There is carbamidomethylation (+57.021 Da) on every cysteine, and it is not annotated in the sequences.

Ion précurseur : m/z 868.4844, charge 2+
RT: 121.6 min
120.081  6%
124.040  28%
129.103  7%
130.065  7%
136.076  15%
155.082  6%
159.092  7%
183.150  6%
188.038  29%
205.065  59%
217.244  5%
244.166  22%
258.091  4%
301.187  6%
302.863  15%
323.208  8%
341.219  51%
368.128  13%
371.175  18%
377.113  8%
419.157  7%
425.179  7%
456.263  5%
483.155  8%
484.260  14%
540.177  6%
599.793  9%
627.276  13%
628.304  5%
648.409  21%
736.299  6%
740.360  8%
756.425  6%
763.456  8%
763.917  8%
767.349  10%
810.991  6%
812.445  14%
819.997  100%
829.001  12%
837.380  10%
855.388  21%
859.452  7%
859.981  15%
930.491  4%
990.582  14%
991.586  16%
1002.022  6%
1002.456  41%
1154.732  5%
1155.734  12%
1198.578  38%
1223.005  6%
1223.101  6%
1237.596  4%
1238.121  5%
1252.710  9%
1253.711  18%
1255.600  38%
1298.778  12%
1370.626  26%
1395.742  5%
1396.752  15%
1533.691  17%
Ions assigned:
129.103 y1-H2O
183.150 a2
244.166 y2
323.208 y3-H2O
341.219 y3
371.175 b3
456.263 a4
484.260 b4
648.409 y6
990.582 b9-H3PO4
991.586 b9-H3PO4 iso1
1154.732 y11-H3PO4
1252.710 y11
1395.742 b12
Proposed sequence: LPCLPVKLS(ph)PPLPPK
Chance of being right: 0.90
Molecular formula: C79H135N18O21PS
Calculated mass: 1734.9508 Da
Precursor error: +2.0 ppm
Backbone bonds with an ion: 5 of 14
From protein: Phosphatase and actin regulator 1 (PHACTR1, Q9C0D0)
Residues: 229-243
Species: Homo sapiens
Residues whose order the peaks leave open: L1-C3, P5-S9, P10-L12, P14-K15

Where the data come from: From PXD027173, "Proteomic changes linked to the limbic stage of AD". This sample is of Homo sapiens origin. Recorded for this sample: material: brain tissue, entorhinal cortex; clinical group: Alzheimer's disease (Braak stage III-IV); extract: Fe(III)-IMAC phosphopeptide enrichment. Cleavage enzyme: trypsin. For these measurements the instrument was Q Exactive HF and fragmentation was done by HCD.